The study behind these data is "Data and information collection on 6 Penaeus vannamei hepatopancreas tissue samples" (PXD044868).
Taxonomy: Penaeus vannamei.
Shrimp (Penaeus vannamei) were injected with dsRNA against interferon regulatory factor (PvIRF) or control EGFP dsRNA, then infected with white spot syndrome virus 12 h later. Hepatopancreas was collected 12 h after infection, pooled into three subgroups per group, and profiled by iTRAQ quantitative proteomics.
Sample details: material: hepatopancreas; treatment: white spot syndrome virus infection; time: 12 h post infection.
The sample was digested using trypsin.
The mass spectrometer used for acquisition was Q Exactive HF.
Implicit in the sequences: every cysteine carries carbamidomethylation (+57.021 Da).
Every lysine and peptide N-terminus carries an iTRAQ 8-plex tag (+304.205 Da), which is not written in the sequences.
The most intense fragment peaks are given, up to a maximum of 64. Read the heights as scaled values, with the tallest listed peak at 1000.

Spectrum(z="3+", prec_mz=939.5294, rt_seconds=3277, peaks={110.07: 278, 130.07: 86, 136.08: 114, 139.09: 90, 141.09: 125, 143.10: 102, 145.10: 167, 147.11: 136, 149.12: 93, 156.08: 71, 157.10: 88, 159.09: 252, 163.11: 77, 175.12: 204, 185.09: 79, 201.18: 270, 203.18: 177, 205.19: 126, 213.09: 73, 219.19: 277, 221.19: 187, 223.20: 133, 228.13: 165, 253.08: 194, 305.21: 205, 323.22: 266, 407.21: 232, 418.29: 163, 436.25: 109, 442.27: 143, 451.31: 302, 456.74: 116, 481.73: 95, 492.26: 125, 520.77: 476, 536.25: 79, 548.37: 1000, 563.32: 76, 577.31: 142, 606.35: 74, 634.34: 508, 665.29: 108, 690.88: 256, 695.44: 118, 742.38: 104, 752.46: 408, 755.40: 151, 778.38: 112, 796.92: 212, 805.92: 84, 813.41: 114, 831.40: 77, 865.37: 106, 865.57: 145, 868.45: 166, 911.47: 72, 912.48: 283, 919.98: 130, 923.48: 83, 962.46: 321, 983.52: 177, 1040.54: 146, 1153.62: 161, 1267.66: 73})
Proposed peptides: {"HGQDAVAGINLETIDILGFPK": "confident, 99%"}
Elemental formula: C113[13C]14H206N32[15N]2O37
Matched intensity: 53%
Bonds covered: 16 of 20
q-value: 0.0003
Protein: Alpha glucosidase (C7M84_017722, A0A423SJF6)
Residues: 805-825
Organism: Penaeus vannamei
Measured neutral mass: 2815.566 Da
Residues the ladder does not order: G2-D4, I14-D15
What each peak is: imm. H 110.07, internal IN 228.13, b5++ 407.21, b1 442.27, y1 451.31, b6++ 456.74, b7++ 492.26, b8++ 520.77, y2 548.37, b9++ 577.31, b10++ 634.34, b11++ 690.88, y3 695.44, b4 742.38, y4 752.46, b12++ 755.40, b13-H2O++ 796.92, b13++ 805.92, b5 813.41, b15-NH3++ 911.47, b6 912.48, b15++ 919.98, b7 983.52, b8 1040.54, b9 1153.62, b10 1267.66